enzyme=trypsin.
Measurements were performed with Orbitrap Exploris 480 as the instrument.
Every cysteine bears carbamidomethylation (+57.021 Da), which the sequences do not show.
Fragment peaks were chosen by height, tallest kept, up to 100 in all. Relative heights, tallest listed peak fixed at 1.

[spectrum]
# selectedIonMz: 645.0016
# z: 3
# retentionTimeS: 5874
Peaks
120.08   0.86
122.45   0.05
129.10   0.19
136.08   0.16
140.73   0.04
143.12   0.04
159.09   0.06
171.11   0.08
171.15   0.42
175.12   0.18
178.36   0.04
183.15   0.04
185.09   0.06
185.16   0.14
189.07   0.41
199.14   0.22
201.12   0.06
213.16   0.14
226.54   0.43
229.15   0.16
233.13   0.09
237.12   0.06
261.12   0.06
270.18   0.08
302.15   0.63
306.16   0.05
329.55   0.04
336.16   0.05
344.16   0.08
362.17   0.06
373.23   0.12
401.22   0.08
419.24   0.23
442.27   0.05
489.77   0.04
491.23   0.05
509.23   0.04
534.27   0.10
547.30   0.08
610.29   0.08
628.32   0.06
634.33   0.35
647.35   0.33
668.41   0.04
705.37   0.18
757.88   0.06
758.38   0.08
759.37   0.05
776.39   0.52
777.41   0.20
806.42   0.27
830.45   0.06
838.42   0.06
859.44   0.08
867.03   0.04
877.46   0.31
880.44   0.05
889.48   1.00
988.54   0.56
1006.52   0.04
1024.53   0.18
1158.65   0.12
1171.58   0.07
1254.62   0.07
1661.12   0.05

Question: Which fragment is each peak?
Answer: 120.08 = F immonium, 171.15 = a2, 634.33 = y5, 877.46 = y8, 806.42 = y7, 199.14 = b2, 1024.53 = y9, 705.37 = y6, 175.12 = y1, 136.08 = Y immonium, 344.16 = internal TPY-H2O, 859.44 = y8-H2O, 547.30 = y4, 758.38 = y13-NH3^2, 1171.58 = y10, 1254.62 = y11-H2O, 628.32 = y11-NH3^2, 362.17 = internal TPY, 757.88 = y13-H2O^2, 1006.52 = y9-H2O

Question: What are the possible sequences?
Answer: VVTTPYTFFATASCIVR
Est. probability: 0.99
Another precursor seems to contribute: MGLVLELDLMR/2 at m/z 645.35, with 189.07 = b2, 302.15 = b3, 306.16 = y2, 401.22 = b4, 419.24 = y3, 534.27 = y4, 647.35 = y5, 776.39 = y6, 889.48 = y7, 988.54 = y8, 1158.65 = y10